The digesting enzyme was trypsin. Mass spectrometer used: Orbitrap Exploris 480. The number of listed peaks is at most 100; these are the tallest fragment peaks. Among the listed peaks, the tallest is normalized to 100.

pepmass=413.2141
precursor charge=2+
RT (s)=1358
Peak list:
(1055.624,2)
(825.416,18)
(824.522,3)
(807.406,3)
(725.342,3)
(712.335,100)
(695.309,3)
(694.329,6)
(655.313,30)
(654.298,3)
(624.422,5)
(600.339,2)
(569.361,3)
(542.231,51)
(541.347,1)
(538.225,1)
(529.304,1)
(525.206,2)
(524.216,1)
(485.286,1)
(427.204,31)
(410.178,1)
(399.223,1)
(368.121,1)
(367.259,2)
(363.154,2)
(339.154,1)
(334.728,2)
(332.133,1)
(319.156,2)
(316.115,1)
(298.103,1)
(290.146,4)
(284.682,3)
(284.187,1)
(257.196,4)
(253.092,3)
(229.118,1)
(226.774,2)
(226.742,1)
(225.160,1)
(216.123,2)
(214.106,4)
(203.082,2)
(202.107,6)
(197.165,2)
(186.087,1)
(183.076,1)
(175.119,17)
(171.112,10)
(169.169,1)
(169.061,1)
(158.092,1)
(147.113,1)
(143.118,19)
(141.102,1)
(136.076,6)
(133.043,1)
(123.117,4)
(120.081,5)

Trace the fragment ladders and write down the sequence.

The precursor appears at m/z 413.2141 with charge 2+; its neutral mass is 824.414 Da.

The y series goes from the C-terminus, and its starting value is water plus a proton (19.018):
y1 175.119: +156.101 = R
y2 290.146: +115.027 = D
y3 427.204: +137.058 = H
y4 542.231: +115.027 = D
y5 655.313: +113.082 = L/I
y6 712.335: +57.022 = G
Gap from the last y ion to MH+: 113.09 = L/I

Take a proton (1.007) as the start and read the b series from the N-terminus:
b2 171.112: +170.105 = a gap, perhaps A + V, or G + L/I
b4 399.223: +228.111 = a gap, perhaps D + L/I, or E + V, or M + P
Final b -> MH+ less water: 408.19 = a stretch that the mass alone does not identify

For the matched peptide, LGIDHDR, the calculated mass is 824.414 Da. The steps do not tell L from I, so the letters chosen there are not shown by the ladders.

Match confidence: 0.99
Labelled peaks: 143.118 a2, 158.092 y1-NH3, 171.112 b2, 175.119 y1, 229.118 internal ID, 253.092 internal DH, 290.146 y2, 319.156 y5-H2O++, 368.121 internal DHD, 399.223 b4, 410.178 y3-NH3, 427.204 y3, 524.216 y4-H2O, 525.206 y4-NH3, 542.231 y4, 655.313 y5, 694.329 y6-H2O, 695.309 y6-NH3, 712.335 y6, 825.416 precursor